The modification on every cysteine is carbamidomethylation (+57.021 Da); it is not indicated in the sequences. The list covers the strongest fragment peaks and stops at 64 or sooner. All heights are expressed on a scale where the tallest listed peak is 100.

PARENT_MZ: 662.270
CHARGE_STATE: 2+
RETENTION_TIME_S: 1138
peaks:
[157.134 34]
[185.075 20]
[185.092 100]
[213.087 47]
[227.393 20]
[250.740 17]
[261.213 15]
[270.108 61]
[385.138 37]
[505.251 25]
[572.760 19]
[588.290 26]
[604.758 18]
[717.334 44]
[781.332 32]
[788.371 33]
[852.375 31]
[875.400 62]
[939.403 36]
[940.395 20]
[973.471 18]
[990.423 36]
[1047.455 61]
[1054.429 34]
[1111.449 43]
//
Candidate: DPGDSAEM(ox)MQAR
Reliability: highly likely, 90%
Next best: DPGDSAEMM(ox)QAR, less likely, 5%
Modifications: oxidation on M8
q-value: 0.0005
Protein: 23S rRNA (guanine(745)-N(1))-methyltransferase (rlmA, P36999)
Residues the ladder does not order: E7-M8, M9-R12
Assignments, taking the likeliest candidate: 185.092: a2, 213.087: b2, 270.108: b3, 385.138: b4, 505.251: y4, 572.760: y11-CH4SO^2+, 588.290: y5-CH4SO, 604.758: y11^2+, 717.334: y6-CH4SO, 781.332: y6, 788.371: y7-CH4SO, 852.375: y7, 875.400: y8-CH4SO, 939.403: y8, 1047.455: y10-CH4SO, 1054.429: y9, 1111.449: y10

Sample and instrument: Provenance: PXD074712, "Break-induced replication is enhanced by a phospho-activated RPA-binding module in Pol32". The study covers Escherichia coli and Saccharomyces cerevisiae. Sample details: material: recombinant Trx-Pol32 RBM (aa 248-264) fusion protein expressed in E. coli; treatment: in vitro kinase reaction with TAP-tagged Cka2. The protease here was trypsin. Acquisition details: instrument Orbitrap Exploris 480, fragmentation HCD.